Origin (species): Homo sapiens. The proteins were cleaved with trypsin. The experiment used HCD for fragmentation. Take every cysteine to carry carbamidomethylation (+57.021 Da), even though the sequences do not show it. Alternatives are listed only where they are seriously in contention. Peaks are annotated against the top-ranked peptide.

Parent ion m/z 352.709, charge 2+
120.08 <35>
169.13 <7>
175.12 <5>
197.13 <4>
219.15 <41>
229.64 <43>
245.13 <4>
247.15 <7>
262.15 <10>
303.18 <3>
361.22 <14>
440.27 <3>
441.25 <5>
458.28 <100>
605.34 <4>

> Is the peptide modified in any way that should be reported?
No, none.

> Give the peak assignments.
y1 +R (175.12) | y2 +S (262.15) | y3 +V (361.22) | y4 +P (458.28) | y4 2+ (229.64) | y5 +F (605.34) | y5 2+ (303.18) | b2 +VF (247.15) | y2-NH3 (245.13) | y4-H2O (440.27) | y4-NH3 (441.25) | a2 (219.15) | PV-CO internal (169.13) | PV internal (197.13) | imm. F (120.08)

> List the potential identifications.
1) VFPVSR	99%

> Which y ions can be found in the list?
y1, y2, y3, y4 and y5.

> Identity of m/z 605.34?
mz=605.34; ion=y5; description=the last 5 residues (FPVSR), charge 1+

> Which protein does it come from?
GTPase Era, mitochondrial (ERAL1, O75616), residues 138 to 143.

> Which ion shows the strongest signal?
Peak at m/z 458.28, assigned y4: the last 4 residues (PVSR), charge 1+.